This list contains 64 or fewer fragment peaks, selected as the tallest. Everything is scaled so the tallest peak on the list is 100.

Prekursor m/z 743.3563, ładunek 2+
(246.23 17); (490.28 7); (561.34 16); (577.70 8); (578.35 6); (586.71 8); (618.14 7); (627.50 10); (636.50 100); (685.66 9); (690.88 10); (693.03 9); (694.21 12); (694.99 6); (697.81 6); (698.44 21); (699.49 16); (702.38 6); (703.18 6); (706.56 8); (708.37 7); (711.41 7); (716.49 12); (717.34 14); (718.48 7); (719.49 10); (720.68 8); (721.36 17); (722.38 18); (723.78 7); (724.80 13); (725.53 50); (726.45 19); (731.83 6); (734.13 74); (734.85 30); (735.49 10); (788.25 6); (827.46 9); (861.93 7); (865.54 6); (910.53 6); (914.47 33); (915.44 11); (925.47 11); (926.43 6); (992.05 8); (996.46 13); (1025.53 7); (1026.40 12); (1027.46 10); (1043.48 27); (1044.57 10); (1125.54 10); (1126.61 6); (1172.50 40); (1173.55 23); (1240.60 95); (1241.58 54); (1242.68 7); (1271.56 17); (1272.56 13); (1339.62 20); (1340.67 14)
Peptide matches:
1. TLVEESEHAEDVK | 99%
Elemental formula: C62H100N16O26
Calculated mass: 1484.6995 Da
Share of listed intensity explained: 66%
Cleavages seen: 12 of 12
Precursor neutral mass: 1484.698 Da
Residues the ladder does not order: none
Ion assignments: 246.23 is y(2), 490.28 is y(4), 561.34 is y(5), 698.44 is y(6), 827.46 is y(7), 914.47 is y(8), 1043.48 is y(9), 1172.50 is y(10), 586.71 is y(10)++, 1271.56 is y(11), 636.50 is y(11)++, 693.03 is y(12)++, 788.25 is b(7), 925.47 is b(8), 996.46 is b(9), 1125.54 is b(10), 1240.60 is b(11), 1339.62 is b(12), 1025.53 is y(9)-H2O, 1026.40 is y(9)-NH3, 627.50 is y(11)-H2O++, 734.13 is precursor-H2O++, 915.44 is y(8) isotope, 926.43 is b(8) isotope, 1027.46 is y(9)-NH3 isotope, 1044.57 is y(9) isotope, 1126.61 is b(10) isotope, 1173.55 is y(10) isotope, 1241.58 is b(11) isotope, 1272.56 is y(11) isotope, 1340.67 is b(12) isotope

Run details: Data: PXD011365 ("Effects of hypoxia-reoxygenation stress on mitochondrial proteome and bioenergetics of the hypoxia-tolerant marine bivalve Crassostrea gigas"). The sample was prepared from Magallana gigas. Sample conditions: material: gill mitochondria; extract: phosphoprotein-enriched mitochondrial proteins. Digestion protease: trypsin. Fragment masses are of low resolution, good to about 0.5 m/z.